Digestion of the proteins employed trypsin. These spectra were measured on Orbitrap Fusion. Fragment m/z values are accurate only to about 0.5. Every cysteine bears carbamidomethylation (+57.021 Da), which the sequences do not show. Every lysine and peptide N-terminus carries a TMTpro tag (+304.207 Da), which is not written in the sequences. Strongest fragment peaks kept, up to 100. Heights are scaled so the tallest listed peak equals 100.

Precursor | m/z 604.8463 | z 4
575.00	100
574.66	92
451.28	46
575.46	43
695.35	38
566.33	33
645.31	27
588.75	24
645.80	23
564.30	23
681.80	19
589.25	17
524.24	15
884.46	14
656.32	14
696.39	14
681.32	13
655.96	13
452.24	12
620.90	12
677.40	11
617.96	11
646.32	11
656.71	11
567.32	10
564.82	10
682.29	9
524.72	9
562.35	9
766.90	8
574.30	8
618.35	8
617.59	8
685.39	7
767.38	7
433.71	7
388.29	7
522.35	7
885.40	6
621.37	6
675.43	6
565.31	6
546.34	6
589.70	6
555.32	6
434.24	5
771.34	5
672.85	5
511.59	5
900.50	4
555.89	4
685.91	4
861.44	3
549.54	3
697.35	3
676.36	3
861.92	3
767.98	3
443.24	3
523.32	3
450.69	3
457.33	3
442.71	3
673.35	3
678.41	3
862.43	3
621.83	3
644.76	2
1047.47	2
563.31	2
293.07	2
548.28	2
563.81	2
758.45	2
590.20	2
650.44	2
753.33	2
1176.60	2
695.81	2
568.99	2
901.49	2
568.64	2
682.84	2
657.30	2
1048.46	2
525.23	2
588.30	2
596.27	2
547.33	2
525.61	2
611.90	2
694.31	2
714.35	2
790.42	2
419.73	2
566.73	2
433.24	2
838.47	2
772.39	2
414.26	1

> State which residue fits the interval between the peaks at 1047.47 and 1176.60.
Subtraction gives 129.13, which matches the residue mass of glutamate (E) (129.04).

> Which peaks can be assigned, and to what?
451.28: y1 +K
566.33: y2 +D
695.35: y3 +E
564.30: y4++ +K
620.90: y5++ +L
685.39: y6++ +E
766.90: y7++ +Y
771.34: b4
884.46: b5 +I
1047.47: b6 +Y
524.24: b6++
1176.60: b7 +E
588.75: b7++
645.31: b8++ +L
861.44: b9++ +K
548.28: y2-H2O
677.40: y3-H2O
753.33: b4-H2O
452.24: y1 13C
772.39: b4 13C
885.40: b5 13C
1048.46: b6 13C

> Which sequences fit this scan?
MYATIYELKEDK
Probability: 99%

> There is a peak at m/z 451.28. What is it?
Ion: y1. m/z: 451.28. Corresponds to the last residue (K), charge 1+.

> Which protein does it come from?
Lipocalin 2 (LCN2, H9H4D4), residues 110 to 121; it is shared, with other genes numbering 1.

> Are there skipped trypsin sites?
Cleavage did not occur after K9; the total is 1.